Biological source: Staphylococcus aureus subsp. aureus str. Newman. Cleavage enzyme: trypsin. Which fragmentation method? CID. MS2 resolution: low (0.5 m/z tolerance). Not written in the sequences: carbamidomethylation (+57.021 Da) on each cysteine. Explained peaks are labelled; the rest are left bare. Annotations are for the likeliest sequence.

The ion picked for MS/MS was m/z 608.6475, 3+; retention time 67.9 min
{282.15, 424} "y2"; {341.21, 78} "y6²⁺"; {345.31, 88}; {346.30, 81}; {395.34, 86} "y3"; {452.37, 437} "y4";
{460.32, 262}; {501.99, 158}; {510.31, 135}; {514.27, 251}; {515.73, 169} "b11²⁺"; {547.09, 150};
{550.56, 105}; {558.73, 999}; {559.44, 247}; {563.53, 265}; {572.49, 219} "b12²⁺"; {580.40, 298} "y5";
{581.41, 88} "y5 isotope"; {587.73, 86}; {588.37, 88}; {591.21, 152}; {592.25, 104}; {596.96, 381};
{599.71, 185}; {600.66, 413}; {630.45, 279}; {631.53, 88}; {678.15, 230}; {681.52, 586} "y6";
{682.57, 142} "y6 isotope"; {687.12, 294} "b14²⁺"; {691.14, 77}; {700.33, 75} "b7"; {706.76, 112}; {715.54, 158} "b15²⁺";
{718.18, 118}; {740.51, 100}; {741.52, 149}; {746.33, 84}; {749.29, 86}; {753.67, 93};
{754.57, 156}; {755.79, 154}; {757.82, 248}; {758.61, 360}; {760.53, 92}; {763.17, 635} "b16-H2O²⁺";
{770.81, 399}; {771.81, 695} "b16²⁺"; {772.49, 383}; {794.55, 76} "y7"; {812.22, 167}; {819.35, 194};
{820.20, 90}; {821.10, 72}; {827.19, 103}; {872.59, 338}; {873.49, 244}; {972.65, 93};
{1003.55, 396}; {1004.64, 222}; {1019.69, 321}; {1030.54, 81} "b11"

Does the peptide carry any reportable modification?
Yes, the peptide is modified: a heavy SILAC label on R18.

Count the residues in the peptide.
18 residues.

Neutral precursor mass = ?
The expression (m/z − 1.00728) × 3 evaluates to 1822.921 Da.

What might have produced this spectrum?
TFHTGGVAGSDITQGLPR(+10) (firm, 99%)

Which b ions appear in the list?
b7, b11, b12, b14, b15 and b16.

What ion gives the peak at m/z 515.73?
That's b11²⁺ at m/z 515.73, in other words the first 11 residues (TFHTGGVAGSD), charge 2+.

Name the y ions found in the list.
y2, y3, y4, y5, y6 and y7.

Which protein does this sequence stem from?
DNA-directed RNA polymerase subunit beta' (rpoC, P0C1T4), residues 942 to 959; the same sequence is also encoded elsewhere (other genes: 2).